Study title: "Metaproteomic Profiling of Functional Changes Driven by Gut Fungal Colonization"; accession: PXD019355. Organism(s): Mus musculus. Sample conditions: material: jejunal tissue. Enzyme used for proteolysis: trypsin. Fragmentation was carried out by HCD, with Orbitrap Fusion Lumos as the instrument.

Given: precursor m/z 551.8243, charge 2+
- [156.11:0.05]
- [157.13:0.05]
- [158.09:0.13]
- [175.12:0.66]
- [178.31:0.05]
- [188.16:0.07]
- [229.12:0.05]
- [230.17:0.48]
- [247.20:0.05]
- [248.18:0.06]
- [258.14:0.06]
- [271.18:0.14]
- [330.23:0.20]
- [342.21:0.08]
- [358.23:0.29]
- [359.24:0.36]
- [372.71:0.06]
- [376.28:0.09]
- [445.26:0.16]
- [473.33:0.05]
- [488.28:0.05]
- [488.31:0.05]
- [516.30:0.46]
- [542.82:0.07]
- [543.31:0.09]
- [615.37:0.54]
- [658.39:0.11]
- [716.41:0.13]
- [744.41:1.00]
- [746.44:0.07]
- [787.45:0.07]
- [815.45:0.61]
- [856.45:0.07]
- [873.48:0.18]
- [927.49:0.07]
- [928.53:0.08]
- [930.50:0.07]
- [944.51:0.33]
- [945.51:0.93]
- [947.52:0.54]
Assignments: y1 = 175.12, y3 = 359.24, y4 = 488.28, y6 = 658.39, b1 = 358.23, b2 = 445.26, b3 = 516.30, b4 = 615.37, b5 = 744.41, b6 = 815.45, b7 = 928.53, y1-17 = 158.09, y2-17 = 271.18, y3-17 = 342.21, a1 = 330.23, a3 = 488.31, a5 = 716.41, a6 = 787.45, precursor-18^2 = 542.82, precursor-17^2 = 543.31, int VE = 229.12, int SAV = 258.14, whole tag = 230.17
Match: [+229.1629]-QSAVEALR
Probability: 99%
Modifications: a TMT 6/10/11-plex tag on the N-terminus
Theoretical neutral mass: 1101.6345 Da
Share of listed intensity explained: 68%
Protein match: Ketohexokinase (Khk, E9Q1Q9)
Protein positions: 247-254
Taxon: Mus musculus
Measured neutral mass: 1101.634 Da
Order not fixed by the main ion series: none